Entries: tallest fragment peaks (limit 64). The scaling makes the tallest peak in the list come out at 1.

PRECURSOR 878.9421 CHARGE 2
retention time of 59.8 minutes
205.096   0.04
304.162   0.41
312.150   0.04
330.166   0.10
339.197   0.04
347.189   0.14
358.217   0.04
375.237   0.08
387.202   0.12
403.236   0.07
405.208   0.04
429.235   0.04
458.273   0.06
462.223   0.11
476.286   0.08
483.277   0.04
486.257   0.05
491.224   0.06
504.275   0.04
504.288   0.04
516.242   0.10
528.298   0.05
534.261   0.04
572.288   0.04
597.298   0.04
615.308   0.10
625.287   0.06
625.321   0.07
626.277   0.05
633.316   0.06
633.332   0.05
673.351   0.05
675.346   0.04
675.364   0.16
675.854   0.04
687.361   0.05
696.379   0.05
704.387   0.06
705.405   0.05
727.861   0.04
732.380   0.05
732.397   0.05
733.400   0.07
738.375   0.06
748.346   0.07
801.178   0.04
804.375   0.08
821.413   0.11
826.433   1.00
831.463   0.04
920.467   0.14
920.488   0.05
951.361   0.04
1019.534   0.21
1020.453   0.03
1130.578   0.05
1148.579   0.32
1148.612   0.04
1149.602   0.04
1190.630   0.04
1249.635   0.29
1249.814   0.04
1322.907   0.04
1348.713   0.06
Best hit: unknown
Neutral mass: 1755.870 Da

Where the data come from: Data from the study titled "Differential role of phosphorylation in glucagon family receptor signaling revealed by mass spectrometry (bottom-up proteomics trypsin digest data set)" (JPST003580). Taxonomy: Homo sapiens. Conditions of this sample: strain: FreeStyle 293-F; material: cells; treatment: biotinylated GCGR agonist; dose: 1 µM; time: 10 min. Proteins were cut into peptides with trypsin.